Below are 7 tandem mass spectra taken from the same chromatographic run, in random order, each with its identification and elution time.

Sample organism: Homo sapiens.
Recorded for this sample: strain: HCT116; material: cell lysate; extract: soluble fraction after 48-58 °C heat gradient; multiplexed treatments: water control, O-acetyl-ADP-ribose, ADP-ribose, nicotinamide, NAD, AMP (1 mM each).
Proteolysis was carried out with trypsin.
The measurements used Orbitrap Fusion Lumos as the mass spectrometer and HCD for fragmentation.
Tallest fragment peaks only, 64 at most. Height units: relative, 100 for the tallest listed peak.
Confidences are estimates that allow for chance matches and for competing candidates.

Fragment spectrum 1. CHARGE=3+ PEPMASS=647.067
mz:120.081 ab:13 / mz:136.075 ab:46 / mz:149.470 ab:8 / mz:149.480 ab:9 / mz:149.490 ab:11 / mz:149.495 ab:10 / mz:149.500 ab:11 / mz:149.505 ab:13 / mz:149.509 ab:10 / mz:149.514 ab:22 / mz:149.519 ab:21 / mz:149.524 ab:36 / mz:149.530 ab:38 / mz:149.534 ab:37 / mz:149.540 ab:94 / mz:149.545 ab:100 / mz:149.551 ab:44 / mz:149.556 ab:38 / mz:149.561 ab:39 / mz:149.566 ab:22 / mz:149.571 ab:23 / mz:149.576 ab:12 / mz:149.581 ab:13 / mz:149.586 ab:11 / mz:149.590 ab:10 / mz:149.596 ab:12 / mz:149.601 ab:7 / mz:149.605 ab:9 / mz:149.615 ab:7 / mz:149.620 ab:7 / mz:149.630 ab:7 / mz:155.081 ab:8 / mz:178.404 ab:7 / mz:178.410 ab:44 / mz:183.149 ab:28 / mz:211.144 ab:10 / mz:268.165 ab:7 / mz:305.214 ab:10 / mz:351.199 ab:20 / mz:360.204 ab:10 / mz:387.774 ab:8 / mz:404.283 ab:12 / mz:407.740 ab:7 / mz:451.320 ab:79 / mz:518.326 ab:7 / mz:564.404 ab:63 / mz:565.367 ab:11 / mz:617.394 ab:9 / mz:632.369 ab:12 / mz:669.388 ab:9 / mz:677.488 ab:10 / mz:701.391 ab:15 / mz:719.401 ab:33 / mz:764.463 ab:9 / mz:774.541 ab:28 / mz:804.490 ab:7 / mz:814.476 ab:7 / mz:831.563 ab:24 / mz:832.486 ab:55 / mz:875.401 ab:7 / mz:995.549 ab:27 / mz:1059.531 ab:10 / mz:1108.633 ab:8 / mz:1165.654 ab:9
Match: [TMTpro]-VNNSLYLGPILK[TMTpro] (99%)
Ion assignments: [(136.075, "Y immonium"), (268.165, "int(LGP)"), (305.214, "cleaved tag"), (387.774, "y4++"), (404.283, "b1+"), (451.320, "y1+"), (518.326, "b2+"), (564.404, "y2+"), (632.369, "b3+"), (677.488, "y3+"), (701.391, "b4-H2O+"), (719.401, "b4+"), (774.541, "y4+"), (804.490, "a5+"), (814.476, "b5-H2O+"), (831.563, "y5+"), (832.486, "b5+"), (995.549, "b6+"), (1108.633, "b7+"), (1165.654, "b8+")]
RT: 83.1 min

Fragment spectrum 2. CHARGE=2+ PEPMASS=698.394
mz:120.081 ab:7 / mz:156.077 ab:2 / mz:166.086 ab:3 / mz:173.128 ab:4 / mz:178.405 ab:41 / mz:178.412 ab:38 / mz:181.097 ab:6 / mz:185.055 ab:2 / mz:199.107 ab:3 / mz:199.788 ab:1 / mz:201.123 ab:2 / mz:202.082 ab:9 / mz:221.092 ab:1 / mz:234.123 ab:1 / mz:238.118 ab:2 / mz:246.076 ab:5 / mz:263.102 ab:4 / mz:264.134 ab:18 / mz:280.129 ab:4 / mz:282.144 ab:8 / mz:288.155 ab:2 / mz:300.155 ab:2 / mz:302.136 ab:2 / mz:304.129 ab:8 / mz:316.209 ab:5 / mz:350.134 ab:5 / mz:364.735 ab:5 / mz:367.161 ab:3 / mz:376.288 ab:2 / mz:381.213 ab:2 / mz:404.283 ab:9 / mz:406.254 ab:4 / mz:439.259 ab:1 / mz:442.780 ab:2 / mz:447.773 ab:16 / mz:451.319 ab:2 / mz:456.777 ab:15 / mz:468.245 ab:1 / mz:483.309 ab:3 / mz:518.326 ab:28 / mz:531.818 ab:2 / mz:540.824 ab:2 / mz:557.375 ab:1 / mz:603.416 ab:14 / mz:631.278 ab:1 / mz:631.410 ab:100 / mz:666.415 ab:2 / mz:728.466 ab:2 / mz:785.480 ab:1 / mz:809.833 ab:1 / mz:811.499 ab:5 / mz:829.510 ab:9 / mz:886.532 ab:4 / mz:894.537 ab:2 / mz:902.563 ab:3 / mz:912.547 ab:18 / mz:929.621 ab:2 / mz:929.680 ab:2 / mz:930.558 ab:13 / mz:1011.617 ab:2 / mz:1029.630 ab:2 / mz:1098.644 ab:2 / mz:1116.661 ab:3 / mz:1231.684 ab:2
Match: [TMTpro]-VNLPTTVSNF (99%)
Ion assignments: [(120.081, "F immonium"), (166.086, "y1+"), (173.128, "int(TV-CO)"), (181.097, "int(PT-H2O)"), (199.107, "int(PT)"), (201.123, "int(TV)"), (202.082, "int(SN)"), (263.102, "y2-NH3+"), (280.129, "y2+"), (282.144, "int(PTT-H2O)"), (288.155, "int(TVS)"), (300.155, "int(PTT)"), (350.134, "y3-NH3+"), (367.161, "y3+"), (376.288, "a1+"), (404.283, "b1+"), (518.326, "b2+"), (603.416, "a3+"), (631.410, "b3+"), (728.466, "b4+"), (811.499, "b5-H2O+"), (829.510, "b5+"), (902.563, "a6+"), (912.547, "b6-H2O+"), (930.558, "b6+"), (1011.617, "b7-H2O+"), (1029.630, "b7+"), (1098.644, "b8-H2O+"), (1116.661, "b8+")]
RT: 70.1 min

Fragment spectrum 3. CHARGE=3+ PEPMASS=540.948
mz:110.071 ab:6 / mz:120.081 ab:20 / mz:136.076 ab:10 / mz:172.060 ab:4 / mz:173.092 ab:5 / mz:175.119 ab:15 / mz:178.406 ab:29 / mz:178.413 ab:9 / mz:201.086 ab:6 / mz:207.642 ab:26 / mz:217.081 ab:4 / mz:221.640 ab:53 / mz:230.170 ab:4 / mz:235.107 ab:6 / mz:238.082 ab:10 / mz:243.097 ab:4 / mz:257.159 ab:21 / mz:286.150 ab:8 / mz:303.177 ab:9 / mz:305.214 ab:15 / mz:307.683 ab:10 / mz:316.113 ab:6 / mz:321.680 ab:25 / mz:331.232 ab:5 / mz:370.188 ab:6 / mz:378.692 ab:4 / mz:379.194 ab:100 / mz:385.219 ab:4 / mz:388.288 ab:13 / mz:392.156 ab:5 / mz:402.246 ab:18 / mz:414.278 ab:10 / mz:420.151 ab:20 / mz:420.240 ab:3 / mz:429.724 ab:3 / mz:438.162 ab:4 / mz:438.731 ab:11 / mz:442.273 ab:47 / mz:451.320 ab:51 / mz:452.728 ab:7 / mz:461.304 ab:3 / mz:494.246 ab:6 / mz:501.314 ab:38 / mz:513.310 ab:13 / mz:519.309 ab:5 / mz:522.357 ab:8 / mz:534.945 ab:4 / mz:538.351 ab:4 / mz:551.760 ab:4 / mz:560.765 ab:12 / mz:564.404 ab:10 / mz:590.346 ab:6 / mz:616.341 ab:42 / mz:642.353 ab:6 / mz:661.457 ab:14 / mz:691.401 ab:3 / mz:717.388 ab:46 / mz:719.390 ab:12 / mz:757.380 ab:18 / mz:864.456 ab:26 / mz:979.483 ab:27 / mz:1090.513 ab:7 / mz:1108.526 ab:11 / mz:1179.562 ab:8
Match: [TMTpro]-HAEDFTDVVQR (99%)
Ion assignments: [(110.071, "H immonium"), (120.081, "F immonium"), (173.092, "int(AE-CO)"), (175.119, "y1+"), (201.086, "int(AE)"), (217.081, "int(TD)"), (221.640, "b1++"), (257.159, "b2++"), (286.150, "y2-NH3+"), (303.177, "y2+"), (305.214, "cleaved tag"), (316.113, "int(AED)"), (321.680, "b3++"), (370.188, "b4-H2O++"), (379.194, "b4++"), (385.219, "y3-NH3+"), (402.246, "y3+"), (414.278, "a1+"), (442.273, "b1+"), (452.728, "b5++"), (494.246, "b6-H2O++"), (501.314, "y4+"), (513.310, "b2+"), (534.945, "prec-H2O+++"), (551.760, "b7-H2O++"), (560.765, "b7++"), (616.341, "y5+"), (642.353, "b3+"), (717.388, "y6+"), (757.380, "b4+"), (864.456, "y7+"), (979.483, "y8+"), (1090.513, "y9-H2O+"), (1108.526, "y9+"), (1179.562, "y10+")]
RT: 16.5 min

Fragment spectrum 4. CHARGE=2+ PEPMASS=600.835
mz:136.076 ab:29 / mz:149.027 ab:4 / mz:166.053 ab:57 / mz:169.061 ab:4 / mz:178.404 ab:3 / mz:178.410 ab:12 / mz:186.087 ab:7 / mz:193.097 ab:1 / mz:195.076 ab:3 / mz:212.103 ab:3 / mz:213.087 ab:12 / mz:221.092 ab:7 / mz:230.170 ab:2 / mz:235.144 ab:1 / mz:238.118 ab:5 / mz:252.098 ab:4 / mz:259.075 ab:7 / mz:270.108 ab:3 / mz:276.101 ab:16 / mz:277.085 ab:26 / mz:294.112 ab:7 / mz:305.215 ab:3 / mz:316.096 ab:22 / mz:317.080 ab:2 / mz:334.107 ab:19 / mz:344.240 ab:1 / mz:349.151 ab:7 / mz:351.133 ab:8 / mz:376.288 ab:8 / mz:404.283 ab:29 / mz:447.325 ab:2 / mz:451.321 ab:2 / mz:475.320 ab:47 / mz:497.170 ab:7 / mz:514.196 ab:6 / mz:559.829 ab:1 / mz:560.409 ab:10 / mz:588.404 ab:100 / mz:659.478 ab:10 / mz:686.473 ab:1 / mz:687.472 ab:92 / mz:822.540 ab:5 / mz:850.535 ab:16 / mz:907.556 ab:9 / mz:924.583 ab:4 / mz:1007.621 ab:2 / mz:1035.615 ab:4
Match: [TMTpro]-VALVYGQM[Oxidation] (99%)
Ion assignments: [(136.076, "Y immonium"), (166.053, "y1+"), (186.087, "int(GQ)"), (193.097, "int(YG-CO)"), (221.092, "int(YG)"), (276.101, "y2-H2O+"), (277.085, "y2-NH3+"), (294.112, "y2+"), (305.215, "cleaved tag"), (334.107, "y3-NH3+"), (349.151, "int(YGQ)"), (351.133, "y3+"), (376.288, "a1+"), (404.283, "b1+"), (447.325, "a2+"), (475.320, "b2+"), (497.170, "y4-NH3+"), (514.196, "y4+"), (560.409, "a3+"), (588.404, "b3+"), (659.478, "a4+"), (687.472, "b4+"), (822.540, "a5+"), (850.535, "b5+"), (907.556, "b6+"), (1007.621, "a7+"), (1035.615, "b7+")]
RT: 38.4 min

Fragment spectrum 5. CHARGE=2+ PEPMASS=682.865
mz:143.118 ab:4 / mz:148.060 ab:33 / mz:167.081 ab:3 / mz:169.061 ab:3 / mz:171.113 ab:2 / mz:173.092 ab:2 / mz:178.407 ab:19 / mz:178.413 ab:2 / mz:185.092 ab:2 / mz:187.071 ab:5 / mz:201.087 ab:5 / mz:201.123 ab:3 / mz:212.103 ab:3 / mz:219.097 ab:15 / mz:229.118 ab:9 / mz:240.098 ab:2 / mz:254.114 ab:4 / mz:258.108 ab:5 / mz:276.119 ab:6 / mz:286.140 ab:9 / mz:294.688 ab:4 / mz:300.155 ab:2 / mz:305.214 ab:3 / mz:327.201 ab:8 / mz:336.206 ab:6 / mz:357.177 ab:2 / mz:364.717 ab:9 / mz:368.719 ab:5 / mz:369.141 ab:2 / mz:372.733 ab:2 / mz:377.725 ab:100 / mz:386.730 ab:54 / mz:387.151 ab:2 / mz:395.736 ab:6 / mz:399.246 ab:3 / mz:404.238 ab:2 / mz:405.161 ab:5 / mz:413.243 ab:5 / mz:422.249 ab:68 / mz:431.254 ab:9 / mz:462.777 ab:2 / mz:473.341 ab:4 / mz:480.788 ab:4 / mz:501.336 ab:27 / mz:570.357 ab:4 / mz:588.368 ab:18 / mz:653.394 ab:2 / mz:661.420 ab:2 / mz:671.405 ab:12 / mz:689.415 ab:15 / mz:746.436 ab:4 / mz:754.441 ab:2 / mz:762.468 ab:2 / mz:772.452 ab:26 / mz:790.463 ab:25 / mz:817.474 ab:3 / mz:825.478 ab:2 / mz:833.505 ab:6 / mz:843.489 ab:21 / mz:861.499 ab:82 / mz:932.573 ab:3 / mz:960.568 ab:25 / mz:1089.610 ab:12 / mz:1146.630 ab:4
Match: [TMTpro]-PVSTTAVEGAE (99%)
Ion assignments: [(143.118, "int(AV-CO)"), (148.060, "y1+"), (169.061, "int(EG-H2O)"), (171.113, "int(AV)"), (173.092, "int(TA)"), (187.071, "int(EG)"), (201.087, "y2-H2O+"), (201.123, "int(VE-CO)"), (219.097, "y2+"), (229.118, "int(VE)"), (258.108, "y3-H2O+"), (276.119, "y3+"), (286.140, "int(VEG)"), (300.155, "int(AVE)"), (305.214, "cleaved tag"), (357.177, "int(AVEG)"), (387.151, "y4-H2O+"), (405.161, "y4+"), (473.341, "a2+"), (501.336, "b2+"), (570.357, "b3-H2O+"), (588.368, "b3+"), (661.420, "a4+"), (671.405, "b4-H2O+"), (689.415, "b4+"), (762.468, "a5+"), (772.452, "b5-H2O+"), (790.463, "b5+"), (833.505, "a6+"), (843.489, "b6-H2O+"), (861.499, "b6+"), (932.573, "a7+"), (960.568, "b7+"), (1089.610, "b8+"), (1146.630, "b9+")]
RT: 19.7 min

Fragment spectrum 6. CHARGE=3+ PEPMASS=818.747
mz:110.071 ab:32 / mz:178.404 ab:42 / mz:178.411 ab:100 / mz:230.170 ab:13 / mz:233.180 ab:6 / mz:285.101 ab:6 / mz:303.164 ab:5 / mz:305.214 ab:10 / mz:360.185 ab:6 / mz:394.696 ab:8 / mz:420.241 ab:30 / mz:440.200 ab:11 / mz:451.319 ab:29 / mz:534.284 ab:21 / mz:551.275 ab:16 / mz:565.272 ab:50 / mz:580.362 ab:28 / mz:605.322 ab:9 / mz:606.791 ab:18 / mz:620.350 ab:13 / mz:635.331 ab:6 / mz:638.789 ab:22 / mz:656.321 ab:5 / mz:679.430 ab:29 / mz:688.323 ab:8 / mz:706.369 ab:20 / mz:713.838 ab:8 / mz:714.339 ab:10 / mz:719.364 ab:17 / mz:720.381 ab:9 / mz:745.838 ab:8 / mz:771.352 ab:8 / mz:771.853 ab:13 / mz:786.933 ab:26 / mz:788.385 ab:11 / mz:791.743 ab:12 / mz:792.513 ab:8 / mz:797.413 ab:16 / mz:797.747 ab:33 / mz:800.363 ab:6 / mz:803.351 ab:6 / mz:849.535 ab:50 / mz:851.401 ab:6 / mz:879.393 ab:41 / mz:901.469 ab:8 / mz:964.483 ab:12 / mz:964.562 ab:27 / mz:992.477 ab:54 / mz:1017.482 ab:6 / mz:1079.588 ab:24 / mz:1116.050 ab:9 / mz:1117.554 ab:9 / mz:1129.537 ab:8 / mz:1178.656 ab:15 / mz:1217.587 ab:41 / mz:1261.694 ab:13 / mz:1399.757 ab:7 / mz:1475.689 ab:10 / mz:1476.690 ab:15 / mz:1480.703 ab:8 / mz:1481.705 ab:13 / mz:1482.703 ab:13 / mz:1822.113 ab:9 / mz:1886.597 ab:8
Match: [TMTpro]-NDANC[Carbamidomethyl]IHM[Oxidation]VDN[Deamidated]GIVEK[TMTpro] (98%)
Ion assignments: [(110.071, "H immonium"), (285.101, "int(HM[Oxidation])"), (305.214, "cleaved tag"), (451.319, "y1+"), (534.284, "b2+"), (565.272, "b7++"), (580.362, "y2+"), (605.322, "b3+"), (638.789, "b8++"), (679.430, "y3+"), (688.323, "b9++"), (719.364, "b4+"), (745.838, "b10++"), (792.513, "y4+"), (797.413, "prec-CH4SO+++"), (797.747, "prec-CH4SO+++ isotope"), (803.351, "b11++"), (849.535, "y5+"), (851.401, "a5+"), (879.393, "b5+"), (964.483, "a6+"), (964.562, "y6+"), (992.477, "b6+"), (1079.588, "y7+"), (1129.537, "b7+"), (1178.656, "y8+"), (1261.694, "y9-CH4SO+")]
RT: 19.6 min

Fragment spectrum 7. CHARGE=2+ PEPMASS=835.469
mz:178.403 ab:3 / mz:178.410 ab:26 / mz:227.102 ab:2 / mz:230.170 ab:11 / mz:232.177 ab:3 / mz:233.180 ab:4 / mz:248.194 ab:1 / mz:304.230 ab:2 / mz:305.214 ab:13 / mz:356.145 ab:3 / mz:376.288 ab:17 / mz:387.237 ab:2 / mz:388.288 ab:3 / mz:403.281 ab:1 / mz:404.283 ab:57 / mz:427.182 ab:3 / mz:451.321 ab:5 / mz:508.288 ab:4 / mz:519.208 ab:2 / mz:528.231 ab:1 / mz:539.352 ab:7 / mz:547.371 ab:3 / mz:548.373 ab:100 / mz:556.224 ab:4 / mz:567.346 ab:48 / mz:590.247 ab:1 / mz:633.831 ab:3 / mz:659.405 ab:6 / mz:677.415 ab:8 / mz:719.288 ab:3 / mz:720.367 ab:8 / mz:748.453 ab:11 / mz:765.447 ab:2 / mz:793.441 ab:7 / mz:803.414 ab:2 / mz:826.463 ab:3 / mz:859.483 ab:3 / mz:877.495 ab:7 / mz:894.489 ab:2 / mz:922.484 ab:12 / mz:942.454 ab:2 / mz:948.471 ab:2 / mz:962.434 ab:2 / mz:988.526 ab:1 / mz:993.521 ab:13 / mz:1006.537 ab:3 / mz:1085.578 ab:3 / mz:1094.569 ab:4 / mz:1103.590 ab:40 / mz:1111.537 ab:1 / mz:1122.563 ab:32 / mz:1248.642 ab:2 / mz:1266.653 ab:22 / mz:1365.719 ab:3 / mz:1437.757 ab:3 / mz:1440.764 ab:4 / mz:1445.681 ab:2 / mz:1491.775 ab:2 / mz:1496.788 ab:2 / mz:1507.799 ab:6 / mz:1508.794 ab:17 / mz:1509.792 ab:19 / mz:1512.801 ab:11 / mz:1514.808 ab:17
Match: [TMTpro]-VYPEEAEPK[TMTpro] (99%)
Ion assignments: [(227.102, "int(PE)"), (305.214, "cleaved tag"), (356.145, "int(PEE)"), (376.288, "a1+"), (404.283, "b1+"), (427.182, "int(PEEA)"), (451.321, "y1+"), (519.208, "int(YPEE)"), (539.352, "a2+"), (548.373, "y2+"), (556.224, "int(PEEAE)"), (567.346, "b2+"), (633.831, "y8++"), (659.405, "y3-H2O+"), (677.415, "y3+"), (748.453, "y4+"), (765.447, "a4+"), (793.441, "b4+"), (826.463, "prec-H2O++"), (859.483, "y5-H2O+"), (877.495, "y5+"), (894.489, "a5+"), (922.484, "b5+"), (988.526, "y6-H2O+"), (993.521, "b6+"), (1006.537, "y6+"), (1085.578, "y7-H2O+"), (1094.569, "a7+"), (1103.590, "y7+"), (1122.563, "b7+"), (1248.642, "y8-H2O+"), (1266.653, "y8+")]
RT: 20.0 min